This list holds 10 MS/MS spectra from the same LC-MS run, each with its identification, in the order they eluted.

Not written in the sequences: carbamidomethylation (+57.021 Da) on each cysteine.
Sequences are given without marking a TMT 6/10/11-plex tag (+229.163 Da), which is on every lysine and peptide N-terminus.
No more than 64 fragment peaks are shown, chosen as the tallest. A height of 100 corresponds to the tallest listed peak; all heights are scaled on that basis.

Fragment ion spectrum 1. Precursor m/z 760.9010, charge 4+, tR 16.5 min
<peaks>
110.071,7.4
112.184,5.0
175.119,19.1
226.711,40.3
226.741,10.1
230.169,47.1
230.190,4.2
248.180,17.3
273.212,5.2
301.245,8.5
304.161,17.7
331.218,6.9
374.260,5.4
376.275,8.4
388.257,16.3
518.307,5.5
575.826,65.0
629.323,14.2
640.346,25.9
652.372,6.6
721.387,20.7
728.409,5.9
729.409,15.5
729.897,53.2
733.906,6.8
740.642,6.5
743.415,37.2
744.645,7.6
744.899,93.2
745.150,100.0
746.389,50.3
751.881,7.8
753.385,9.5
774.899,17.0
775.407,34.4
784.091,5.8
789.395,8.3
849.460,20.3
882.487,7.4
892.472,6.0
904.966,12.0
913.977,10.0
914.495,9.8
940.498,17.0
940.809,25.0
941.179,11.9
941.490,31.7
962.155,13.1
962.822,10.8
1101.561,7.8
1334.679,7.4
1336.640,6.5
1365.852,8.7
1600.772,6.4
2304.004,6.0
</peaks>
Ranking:
  TSKPYDEPDGPYVM[+15.9949]KPVEER	0.99
Matched intensity: 54%
Order not shown by the fragments: S2-K3, P4-Y5, P8-D9, P11-Y12, V13-K15, P16-E18
Interpreted peaks: 175.12 -> y1; 230.17 -> tag ion; 304.16 -> y2; 331.22 -> b1; 388.26 -> b3^2+; 518.31 -> b5^2+; 575.83 -> b6^2+; 629.32 -> y5; 640.35 -> b7^2+; 743.42 -> y11-CH4SO^2+; 744.90 -> precursor-CH4SO^4+; 745.15 -> precursor-CH4SO^4+ isotope; 746.39 -> b9^2+; 774.90 -> b10^2+; 775.41 -> y11^2+; 904.97 -> b12^2+

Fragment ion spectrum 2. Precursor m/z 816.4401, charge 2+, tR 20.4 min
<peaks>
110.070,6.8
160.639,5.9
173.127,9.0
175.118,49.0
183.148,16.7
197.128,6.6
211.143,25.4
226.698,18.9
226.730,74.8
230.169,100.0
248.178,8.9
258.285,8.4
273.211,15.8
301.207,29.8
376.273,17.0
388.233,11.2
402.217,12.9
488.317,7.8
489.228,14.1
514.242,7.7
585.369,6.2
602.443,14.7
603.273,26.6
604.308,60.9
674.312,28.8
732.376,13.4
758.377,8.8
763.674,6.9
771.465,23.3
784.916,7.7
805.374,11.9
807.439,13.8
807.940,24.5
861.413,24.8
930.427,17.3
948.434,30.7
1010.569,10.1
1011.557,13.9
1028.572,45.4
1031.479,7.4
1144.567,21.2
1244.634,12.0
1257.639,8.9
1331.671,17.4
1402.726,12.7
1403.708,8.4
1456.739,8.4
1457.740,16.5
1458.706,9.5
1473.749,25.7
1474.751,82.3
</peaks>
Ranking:
  ASTDQESPVLSLR	0.99
Matched intensity: 54%
Order not shown by the fragments: T3-D4, P8-V9, S11-L12
Interpreted peaks: 175.12 -> y1; 197.13 -> int(PV); 230.17 -> tag ion; 273.21 -> a1; 301.21 -> b1; 388.23 -> b2; 488.32 -> y4; 604.31 -> b4; 732.38 -> b5; 771.47 -> y7; 807.44 -> precursor-H2O^2+; 807.94 -> precursor-NH3^2+; 861.41 -> b6; 930.43 -> b7-H2O; 948.43 -> b7; 1010.57 -> y9-H2O; 1011.56 -> y9-NH3; 1028.57 -> y9; 1144.57 -> b9; 1244.63 -> y11; 1257.64 -> b10; 1331.67 -> y12; 1457.74 -> b12

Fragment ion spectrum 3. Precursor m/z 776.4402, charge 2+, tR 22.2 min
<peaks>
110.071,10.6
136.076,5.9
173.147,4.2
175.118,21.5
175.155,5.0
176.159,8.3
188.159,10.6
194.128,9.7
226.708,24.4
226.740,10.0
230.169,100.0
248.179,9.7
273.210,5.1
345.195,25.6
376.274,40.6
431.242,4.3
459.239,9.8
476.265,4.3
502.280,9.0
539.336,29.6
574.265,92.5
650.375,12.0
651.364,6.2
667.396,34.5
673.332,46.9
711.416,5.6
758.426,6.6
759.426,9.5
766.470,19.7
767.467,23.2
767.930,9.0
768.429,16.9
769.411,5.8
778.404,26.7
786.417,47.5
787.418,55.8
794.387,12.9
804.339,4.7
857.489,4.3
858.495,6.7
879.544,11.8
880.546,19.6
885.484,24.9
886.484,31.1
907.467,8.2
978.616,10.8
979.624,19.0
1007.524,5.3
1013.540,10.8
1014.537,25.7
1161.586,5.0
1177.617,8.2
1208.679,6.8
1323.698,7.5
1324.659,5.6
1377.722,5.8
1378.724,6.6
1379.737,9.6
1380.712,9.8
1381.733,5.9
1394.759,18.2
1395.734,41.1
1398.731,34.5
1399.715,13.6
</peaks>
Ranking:
  DNDVLVQYK	0.99
Matched intensity: 48%
Order not shown by the fragments: none
Interpreted peaks: 136.08 -> imm. Y; 230.17 -> tag ion; 345.20 -> b1; 376.27 -> y1; 431.24 -> a2; 459.24 -> b2; 539.34 -> y2; 574.27 -> b3; 650.38 -> y3-NH3; 667.40 -> y3; 673.33 -> b4; 758.43 -> a5; 766.47 -> y4; 767.93 -> precursor-NH3^2+; 786.42 -> b5; 857.49 -> a6; 879.54 -> y5; 885.48 -> b6; 978.62 -> y6; 1013.54 -> b7

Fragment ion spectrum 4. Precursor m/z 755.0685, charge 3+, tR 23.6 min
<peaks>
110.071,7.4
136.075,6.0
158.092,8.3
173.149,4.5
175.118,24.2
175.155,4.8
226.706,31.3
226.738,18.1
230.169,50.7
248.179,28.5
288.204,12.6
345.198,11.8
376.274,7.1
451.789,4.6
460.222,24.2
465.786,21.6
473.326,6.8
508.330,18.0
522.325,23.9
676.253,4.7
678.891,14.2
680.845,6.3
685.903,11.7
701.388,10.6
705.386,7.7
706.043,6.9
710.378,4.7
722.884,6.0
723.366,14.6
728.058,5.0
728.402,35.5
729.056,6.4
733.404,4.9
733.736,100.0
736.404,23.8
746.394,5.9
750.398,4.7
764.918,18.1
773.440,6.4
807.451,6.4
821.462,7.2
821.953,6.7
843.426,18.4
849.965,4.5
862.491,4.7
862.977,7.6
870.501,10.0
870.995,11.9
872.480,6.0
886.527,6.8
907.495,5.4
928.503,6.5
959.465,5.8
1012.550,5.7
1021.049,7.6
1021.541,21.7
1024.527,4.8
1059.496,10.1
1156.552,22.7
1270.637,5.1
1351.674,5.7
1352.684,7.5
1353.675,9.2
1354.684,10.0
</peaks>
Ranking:
  DDLKLPTDDGLTAQM[+15.9949]R	0.99
Matched intensity: 52%
Order not shown by the fragments: L3-K4, P6-D8, T12-A13, Q14-M15
Interpreted peaks: 158.09 -> y1-NH3; 175.12 -> y1; 230.17 -> tag ion; 345.20 -> b1; 460.22 -> b2; 465.79 -> b4^2+; 522.33 -> b5^2+; 678.89 -> b8^2+; 728.40 -> y7-CH4SO; 733.74 -> precursor-CH4SO^3+; 736.40 -> b9^2+; 764.92 -> b10^2+; 821.46 -> b11^2+; 821.95 -> b11^2+ isotope; 843.43 -> y8-CH4SO; 862.98 -> b12-H2O^2+; 907.50 -> b13^2+; 1059.50 -> y10-CH4SO; 1156.55 -> y11-CH4SO

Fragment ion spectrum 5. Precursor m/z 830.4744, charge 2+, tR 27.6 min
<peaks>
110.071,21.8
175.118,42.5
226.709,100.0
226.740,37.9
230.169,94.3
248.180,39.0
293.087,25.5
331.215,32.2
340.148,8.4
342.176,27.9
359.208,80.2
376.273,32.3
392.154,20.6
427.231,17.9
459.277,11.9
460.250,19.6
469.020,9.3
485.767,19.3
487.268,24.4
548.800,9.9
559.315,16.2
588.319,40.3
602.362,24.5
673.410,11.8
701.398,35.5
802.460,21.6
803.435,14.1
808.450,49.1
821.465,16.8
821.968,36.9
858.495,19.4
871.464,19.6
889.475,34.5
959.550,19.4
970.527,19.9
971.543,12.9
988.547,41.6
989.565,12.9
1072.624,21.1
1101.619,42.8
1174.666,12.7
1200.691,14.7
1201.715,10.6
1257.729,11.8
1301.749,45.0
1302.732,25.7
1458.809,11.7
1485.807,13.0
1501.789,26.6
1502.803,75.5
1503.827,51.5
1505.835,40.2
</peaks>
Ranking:
  EQTLTSVLVTPSR	0.99
Matched intensity: 56%
Order not shown by the fragments: P11-S12
Interpreted peaks: 175.12 -> y1; 230.17 -> tag ion; 331.22 -> a1; 342.18 -> y3-NH3; 359.21 -> b1; 459.28 -> a2; 460.25 -> y4; 487.27 -> b2; 559.32 -> y5; 588.32 -> b3; 673.41 -> a4; 701.40 -> b4; 802.46 -> b5; 821.47 -> precursor-H2O^2+; 821.97 -> precursor-NH3^2+; 858.50 -> y8; 871.46 -> b6-H2O; 889.48 -> b6; 959.55 -> y9; 970.53 -> b7-H2O; 971.54 -> b7-H2O isotope; 988.55 -> b7; 989.57 -> b7 isotope; 1072.62 -> y10; 1101.62 -> b8; 1200.69 -> b9; 1301.75 -> b10; 1302.73 -> b10 isotope; 1485.81 -> b12

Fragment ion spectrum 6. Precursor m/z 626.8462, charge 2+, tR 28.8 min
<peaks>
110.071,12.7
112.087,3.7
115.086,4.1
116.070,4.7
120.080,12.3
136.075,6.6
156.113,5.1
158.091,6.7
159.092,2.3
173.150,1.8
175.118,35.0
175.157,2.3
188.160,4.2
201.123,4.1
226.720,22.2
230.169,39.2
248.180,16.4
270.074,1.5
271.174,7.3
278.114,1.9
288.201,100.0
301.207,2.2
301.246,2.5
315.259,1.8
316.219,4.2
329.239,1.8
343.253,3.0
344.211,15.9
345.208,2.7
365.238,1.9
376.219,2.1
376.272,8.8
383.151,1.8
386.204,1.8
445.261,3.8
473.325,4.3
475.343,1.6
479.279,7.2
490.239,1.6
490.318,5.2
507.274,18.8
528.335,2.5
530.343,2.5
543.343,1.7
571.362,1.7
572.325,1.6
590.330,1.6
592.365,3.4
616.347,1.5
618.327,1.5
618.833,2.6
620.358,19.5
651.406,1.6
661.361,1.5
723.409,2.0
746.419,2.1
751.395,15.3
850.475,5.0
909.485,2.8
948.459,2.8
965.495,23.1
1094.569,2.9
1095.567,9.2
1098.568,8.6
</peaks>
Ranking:
  NYLMVDIR	0.99
Matched intensity: 65%
Order not shown by the fragments: none
Interpreted peaks: 112.09 -> imm. R-NH3; 136.08 -> imm. Y; 158.09 -> y1-NH3; 175.12 -> y1; 230.17 -> tag ion; 271.17 -> y2-NH3; 288.20 -> y2; 316.22 -> a1; 344.21 -> b1; 345.21 -> b1 isotope; 386.20 -> y3-NH3; 479.28 -> a2; 507.27 -> b2; 592.37 -> a3; 618.33 -> precursor-NH3^2+; 620.36 -> b3; 723.41 -> a4; 746.42 -> y6; 751.40 -> b4; 850.48 -> b5; 909.49 -> y7; 948.46 -> b6-NH3; 965.50 -> b6

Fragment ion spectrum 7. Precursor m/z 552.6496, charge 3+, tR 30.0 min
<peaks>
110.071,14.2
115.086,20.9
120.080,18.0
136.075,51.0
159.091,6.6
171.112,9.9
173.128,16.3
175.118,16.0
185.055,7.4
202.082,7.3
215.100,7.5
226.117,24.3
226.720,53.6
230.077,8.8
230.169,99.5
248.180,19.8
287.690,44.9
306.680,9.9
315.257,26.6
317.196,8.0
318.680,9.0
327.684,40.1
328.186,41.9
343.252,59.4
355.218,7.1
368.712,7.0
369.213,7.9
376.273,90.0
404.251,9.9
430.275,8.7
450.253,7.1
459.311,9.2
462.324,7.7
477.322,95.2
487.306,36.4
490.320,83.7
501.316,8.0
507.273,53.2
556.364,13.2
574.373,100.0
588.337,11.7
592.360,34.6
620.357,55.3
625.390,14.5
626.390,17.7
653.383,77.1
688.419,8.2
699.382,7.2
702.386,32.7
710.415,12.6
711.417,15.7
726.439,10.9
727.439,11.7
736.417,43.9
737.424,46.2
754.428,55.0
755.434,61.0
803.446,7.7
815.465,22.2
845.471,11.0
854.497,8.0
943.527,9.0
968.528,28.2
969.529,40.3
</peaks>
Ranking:
  IFYTVDNPTK	0.99
Matched intensity: 54%
Order not shown by the fragments: none
Interpreted peaks: 120.08 -> imm. F; 136.08 -> imm. Y; 202.08 -> int(DN-CO); 215.10 -> int(VD); 230.08 -> int(DN); 230.17 -> tag ion; 287.69 -> y3^2+; 315.26 -> a1; 343.25 -> b1; 376.27 -> y1; 459.31 -> y2-H2O; 462.32 -> a2; 477.32 -> y2; 490.32 -> b2; 556.36 -> y3-H2O; 574.37 -> y3; 625.39 -> a3; 653.38 -> b3; 688.42 -> y4; 726.44 -> a4; 736.42 -> b4-H2O; 754.43 -> b4; 803.45 -> y5; 968.53 -> b6

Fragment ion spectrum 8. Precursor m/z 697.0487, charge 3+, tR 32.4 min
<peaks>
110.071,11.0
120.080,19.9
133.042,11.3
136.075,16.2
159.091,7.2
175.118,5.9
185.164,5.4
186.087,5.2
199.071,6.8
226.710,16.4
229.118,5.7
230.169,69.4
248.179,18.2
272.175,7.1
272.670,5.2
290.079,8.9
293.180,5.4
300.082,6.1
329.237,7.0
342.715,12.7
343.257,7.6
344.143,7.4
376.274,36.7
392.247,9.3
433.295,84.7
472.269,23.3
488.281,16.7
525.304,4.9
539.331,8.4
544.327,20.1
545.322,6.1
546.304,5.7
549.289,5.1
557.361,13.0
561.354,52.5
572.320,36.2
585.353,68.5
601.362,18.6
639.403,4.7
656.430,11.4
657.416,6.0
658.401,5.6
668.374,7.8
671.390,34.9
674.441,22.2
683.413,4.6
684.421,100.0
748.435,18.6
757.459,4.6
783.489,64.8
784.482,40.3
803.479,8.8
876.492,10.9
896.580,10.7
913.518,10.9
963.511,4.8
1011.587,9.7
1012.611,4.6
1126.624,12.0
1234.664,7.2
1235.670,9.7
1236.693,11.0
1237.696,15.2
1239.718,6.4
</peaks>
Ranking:
  GANLVVLDDCELQGK	0.99
Matched intensity: 62%
Order not shown by the fragments: G1-N3
Interpreted peaks: 133.04 -> imm. C(cam); 186.09 -> int(AN); 229.12 -> int(LD); 230.17 -> tag ion; 272.67 -> y3-NH3^2+; 290.08 -> int(CE); 344.14 -> int(LDD); 376.27 -> y1; 433.30 -> y2; 472.27 -> b3; 544.33 -> y3-NH3; 545.32 -> y3-NH3 isotope; 557.36 -> a4; 561.35 -> y3; 585.35 -> b4; 656.43 -> y4-H2O; 657.42 -> y4-NH3; 674.44 -> y4; 684.42 -> b5; 783.49 -> b6; 784.48 -> b6 isotope; 803.48 -> y5; 896.58 -> b7; 963.51 -> y6; 1126.62 -> b9

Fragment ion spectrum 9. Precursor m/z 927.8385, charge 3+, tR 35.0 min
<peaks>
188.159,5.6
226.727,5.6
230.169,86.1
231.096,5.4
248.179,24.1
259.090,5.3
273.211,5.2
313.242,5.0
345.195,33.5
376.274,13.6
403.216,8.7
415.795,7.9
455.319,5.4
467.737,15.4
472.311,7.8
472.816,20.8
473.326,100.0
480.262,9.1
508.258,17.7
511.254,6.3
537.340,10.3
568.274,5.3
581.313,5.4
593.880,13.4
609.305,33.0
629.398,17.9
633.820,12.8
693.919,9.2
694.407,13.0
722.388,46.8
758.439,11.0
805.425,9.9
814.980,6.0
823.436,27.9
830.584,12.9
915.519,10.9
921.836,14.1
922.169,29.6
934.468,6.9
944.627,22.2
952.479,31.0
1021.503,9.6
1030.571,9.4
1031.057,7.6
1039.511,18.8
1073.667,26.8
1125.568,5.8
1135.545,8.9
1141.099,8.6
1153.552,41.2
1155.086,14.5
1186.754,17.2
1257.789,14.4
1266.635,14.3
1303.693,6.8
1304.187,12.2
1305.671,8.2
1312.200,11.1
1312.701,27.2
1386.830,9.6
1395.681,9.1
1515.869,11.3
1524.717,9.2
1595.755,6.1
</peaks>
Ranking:
  DYTLTESNIEEALENKPK	0.99
Matched intensity: 83%
Order not shown by the fragments: none
Interpreted peaks: 230.17 -> tag ion; 231.10 -> int(TE); 259.09 -> int(EE); 345.20 -> b1; 376.27 -> y1; 415.80 -> y3^2+; 455.32 -> y2-H2O; 472.31 -> int(NK); 472.82 -> y4^2+; 473.33 -> y2; 480.26 -> a2; 508.26 -> b2; 537.34 -> y5^2+; 581.31 -> a3; 593.88 -> y6^2+; 609.31 -> b3; 629.40 -> y7^2+; 693.92 -> y8^2+; 722.39 -> b4; 758.44 -> y9^2+; 805.43 -> b5-H2O; 814.98 -> y10^2+; 823.44 -> b5; 830.58 -> y3; 915.52 -> y12^2+; 921.84 -> precursor-H2O^3+; 922.17 -> precursor-NH3^3+; 934.47 -> b6-H2O; 944.63 -> y4; 952.48 -> b6; 1021.50 -> b7-H2O; 1030.57 -> y14^2+; 1031.06 -> y14^2+ isotope; 1039.51 -> b7; 1073.67 -> y5; 1125.57 -> a8; 1135.55 -> b8-H2O; 1153.55 -> b8; 1155.09 -> b16^2+; 1186.75 -> y6; 1257.79 -> y7; 1266.64 -> b9; 1386.83 -> y8; 1395.68 -> b10; 1515.87 -> y9; 1524.72 -> b11; 1595.76 -> b12

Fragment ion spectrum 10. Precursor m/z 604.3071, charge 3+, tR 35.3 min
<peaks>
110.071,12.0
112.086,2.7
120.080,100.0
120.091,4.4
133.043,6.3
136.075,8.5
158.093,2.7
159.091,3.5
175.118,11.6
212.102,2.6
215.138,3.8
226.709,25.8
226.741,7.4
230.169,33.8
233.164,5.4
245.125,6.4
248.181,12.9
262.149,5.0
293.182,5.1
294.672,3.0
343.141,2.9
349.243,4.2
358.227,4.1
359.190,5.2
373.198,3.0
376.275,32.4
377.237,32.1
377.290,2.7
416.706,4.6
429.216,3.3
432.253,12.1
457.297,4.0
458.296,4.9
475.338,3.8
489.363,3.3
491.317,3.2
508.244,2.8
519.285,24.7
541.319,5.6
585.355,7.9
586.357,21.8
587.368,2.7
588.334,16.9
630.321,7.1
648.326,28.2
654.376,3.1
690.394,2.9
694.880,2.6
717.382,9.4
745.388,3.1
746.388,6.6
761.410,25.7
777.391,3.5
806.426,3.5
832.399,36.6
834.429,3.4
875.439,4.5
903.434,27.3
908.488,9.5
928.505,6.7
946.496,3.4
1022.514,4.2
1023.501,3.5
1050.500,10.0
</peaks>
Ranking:
  FPNEDAFLESGLSR	0.99
Matched intensity: 59%
Order not shown by the fragments: P2-N3, E4-D5, G11-L12
Interpreted peaks: 112.09 -> imm. R-NH3; 120.08 -> imm. F; 158.09 -> y1-NH3; 175.12 -> y1; 212.10 -> int(PN); 230.17 -> tag ion; 245.13 -> y2-NH3; 262.15 -> y2; 349.24 -> a1; 377.24 -> b1; 432.25 -> y4; 519.29 -> y5; 588.33 -> b3; 630.32 -> y6-H2O; 648.33 -> y6; 761.41 -> y7; 832.40 -> b5; 875.44 -> a6; 903.43 -> b6; 1022.51 -> a7; 1023.50 -> a7 isotope; 1050.50 -> b7

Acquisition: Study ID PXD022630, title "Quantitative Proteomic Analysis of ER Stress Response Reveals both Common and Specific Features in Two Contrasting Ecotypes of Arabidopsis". Taxon: Arabidopsis thaliana. The protease here was trypsin. The measurements used Q Exactive as the mass spectrometer and HCD for fragmentation.